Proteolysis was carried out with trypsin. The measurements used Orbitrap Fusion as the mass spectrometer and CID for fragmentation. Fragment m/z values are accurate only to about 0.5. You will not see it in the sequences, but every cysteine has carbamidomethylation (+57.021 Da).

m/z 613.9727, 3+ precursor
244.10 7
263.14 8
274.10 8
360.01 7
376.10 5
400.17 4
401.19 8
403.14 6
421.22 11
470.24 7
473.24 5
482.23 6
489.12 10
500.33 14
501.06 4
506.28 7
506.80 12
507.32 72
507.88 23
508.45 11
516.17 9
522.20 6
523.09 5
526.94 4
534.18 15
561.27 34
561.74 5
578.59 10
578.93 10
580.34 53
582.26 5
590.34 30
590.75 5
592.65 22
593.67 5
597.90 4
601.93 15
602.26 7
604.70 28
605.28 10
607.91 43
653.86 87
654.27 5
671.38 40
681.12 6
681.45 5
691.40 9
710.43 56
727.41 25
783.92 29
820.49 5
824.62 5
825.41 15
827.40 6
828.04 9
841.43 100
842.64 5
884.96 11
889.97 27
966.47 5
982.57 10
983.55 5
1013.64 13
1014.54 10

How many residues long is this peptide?
The peptide is 17 residues long.

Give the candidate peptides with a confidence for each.
ASDM[+15.9949]LFGSSEKPSVQLK, 99%

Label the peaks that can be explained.
274.10 b3, 403.14 b4-H2O, 421.22 b4, 516.17 b5-H2O, 534.18 b5, 561.27 y15³⁺, 580.34 y11²⁺, 590.34 y16³⁺, 607.91 p-H2O³⁺, 653.86 y12²⁺, 671.38 y6, 681.45 b6, 710.43 y13²⁺, 783.92 y14²⁺, 825.41 b8, 841.43 y15²⁺, 884.96 y16²⁺

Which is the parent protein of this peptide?
Uncharacterized protein (AB1Y20_018840, A0AB34JQK4), residues 103 to 119.